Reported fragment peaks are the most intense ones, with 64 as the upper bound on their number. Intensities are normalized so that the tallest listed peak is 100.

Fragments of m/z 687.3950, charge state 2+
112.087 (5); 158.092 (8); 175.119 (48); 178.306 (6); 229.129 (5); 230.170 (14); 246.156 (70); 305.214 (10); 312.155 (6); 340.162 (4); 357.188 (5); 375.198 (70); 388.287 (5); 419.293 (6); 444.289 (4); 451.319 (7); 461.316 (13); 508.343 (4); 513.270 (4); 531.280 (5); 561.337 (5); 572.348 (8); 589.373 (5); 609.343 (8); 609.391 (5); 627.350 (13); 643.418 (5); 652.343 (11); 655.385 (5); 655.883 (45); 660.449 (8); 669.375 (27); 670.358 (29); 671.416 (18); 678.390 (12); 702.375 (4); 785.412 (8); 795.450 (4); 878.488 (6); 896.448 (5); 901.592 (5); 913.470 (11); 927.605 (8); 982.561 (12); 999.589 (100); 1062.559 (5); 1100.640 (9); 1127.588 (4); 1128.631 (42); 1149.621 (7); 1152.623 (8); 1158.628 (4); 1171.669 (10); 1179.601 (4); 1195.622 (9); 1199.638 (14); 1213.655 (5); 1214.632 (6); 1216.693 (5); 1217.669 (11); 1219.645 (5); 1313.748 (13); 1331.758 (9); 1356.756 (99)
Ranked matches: {"[TMTpro]-RQVPVDEAR": "confident"}
Modifications: a TMTpro tag on the N-terminus | Elemental formula: C52[13C]7H101N17[15N]2O18 | Calculated mass: 1372.7748 Da | Precursor mass error: +0.5 ppm | Explained intensity: 51% | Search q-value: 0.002 | From protein: Ras-related protein Ral-B (Ralb, Q9JIW9) | Organism: Mus musculus | Measured neutral mass: 1372.775 Da | Order taken from the database: V3-D6
Fragment assignments: 175.119 [y1], 246.156 [y2], 375.198 [y3], 785.412 [y7], 913.470 [y8], 461.316 [b1], 589.373 [b2], 999.589 [b6], 1128.631 [b7], 158.092 [y1-NH3], 229.129 [y2-NH3], 357.188 [y3-H2O], 896.448 [y8-NH3], 572.348 [b2-NH3], 671.416 [b3-NH3], 982.561 [b6-NH3], 660.449 [a3], 1100.640 [a7], 678.390 [precursor-H2O(2+)], 312.155 [internal-PVD], 112.087 [Imm-R-NH3], 305.214 [intact tag]

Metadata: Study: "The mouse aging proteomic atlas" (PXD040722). The biological material was derived from Mus musculus. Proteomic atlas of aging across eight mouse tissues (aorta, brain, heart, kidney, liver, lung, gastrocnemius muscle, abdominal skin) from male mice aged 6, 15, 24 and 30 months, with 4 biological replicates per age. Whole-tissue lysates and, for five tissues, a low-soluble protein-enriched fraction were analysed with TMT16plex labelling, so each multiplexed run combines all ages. Recorded for this sample: strain: C57BL/6J; genotype: wild type; mixed in run: ages 6, 15, 24 and 30 months. Protease used: trypsin. Data acquired on Orbitrap Fusion Lumos.